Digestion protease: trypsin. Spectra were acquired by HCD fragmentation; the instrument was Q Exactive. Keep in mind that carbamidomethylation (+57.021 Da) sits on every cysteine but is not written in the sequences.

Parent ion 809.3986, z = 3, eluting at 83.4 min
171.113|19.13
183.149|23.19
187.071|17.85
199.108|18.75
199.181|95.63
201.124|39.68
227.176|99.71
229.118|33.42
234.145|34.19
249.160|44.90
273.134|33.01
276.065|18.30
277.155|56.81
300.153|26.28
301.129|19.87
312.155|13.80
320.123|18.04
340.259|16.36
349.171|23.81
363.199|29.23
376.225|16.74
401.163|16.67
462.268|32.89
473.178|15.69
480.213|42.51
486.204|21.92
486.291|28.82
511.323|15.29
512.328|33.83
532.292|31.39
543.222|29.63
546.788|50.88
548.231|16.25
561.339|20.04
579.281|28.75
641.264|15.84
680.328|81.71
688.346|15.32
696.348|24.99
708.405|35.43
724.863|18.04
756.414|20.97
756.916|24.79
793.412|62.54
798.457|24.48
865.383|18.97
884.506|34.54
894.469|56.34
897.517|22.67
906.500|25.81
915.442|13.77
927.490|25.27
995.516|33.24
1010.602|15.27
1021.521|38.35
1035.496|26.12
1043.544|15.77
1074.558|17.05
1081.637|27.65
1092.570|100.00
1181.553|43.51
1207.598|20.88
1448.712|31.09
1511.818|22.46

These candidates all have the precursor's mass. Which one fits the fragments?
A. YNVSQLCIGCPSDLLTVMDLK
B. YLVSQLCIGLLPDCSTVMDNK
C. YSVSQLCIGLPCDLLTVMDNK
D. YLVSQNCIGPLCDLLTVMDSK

YLVSQNCIGPLCDLLTVMDSK, option D.

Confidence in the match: near certain
Annotation:
680.328,y6
793.412,y7
277.155,b2
249.160,a2
1181.553,y10
480.213,y4
1021.521,y9
234.145,y2
1448.712,y13
579.281,y5
1035.496,b9
906.500,y8
696.348,y12(2+)
349.171,y3
486.204,int(PLCD)
865.383,b7
724.863,y13(2+)
376.225,b3